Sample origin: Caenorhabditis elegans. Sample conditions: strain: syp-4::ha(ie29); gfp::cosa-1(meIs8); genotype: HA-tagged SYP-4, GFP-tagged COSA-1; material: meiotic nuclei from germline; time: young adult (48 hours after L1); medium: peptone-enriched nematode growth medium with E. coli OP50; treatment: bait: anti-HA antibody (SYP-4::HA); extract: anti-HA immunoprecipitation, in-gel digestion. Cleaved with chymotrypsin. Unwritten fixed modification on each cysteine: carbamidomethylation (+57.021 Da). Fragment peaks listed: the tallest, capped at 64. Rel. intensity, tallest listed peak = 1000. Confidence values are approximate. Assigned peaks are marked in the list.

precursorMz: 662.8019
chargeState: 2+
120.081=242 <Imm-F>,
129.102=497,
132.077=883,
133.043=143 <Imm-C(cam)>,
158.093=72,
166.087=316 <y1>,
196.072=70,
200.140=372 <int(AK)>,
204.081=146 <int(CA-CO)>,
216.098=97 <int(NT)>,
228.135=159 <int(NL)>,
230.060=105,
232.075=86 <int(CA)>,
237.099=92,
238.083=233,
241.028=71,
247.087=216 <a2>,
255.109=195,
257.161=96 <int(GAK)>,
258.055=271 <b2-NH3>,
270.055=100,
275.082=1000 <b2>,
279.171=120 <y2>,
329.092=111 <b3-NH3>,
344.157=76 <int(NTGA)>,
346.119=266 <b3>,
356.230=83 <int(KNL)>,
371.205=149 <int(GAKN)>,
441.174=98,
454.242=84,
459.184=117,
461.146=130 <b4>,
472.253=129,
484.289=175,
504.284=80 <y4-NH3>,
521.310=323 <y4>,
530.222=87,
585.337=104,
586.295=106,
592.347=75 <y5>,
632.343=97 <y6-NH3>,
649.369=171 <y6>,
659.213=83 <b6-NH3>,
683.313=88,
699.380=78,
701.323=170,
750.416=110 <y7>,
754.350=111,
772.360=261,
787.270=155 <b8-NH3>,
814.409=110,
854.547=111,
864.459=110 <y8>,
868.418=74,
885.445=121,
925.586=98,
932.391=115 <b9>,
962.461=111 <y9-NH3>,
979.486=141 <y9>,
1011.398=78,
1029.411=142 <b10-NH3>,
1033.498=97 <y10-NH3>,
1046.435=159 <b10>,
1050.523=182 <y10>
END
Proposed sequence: NCADNTGAKNLF - 99%
Mods: only the fixed ones | Calculated monoisotopic mass: 1323.5877 Da | Error: +1.1 ppm | Bonds covered: 10 of 11 | Source protein: Large ribosomal subunit protein uL14 (rpl-23, P48158) | Species: Caenorhabditis elegans | Measured neutral mass: 1323.589 Da | Specificity: one end was not made by the enzyme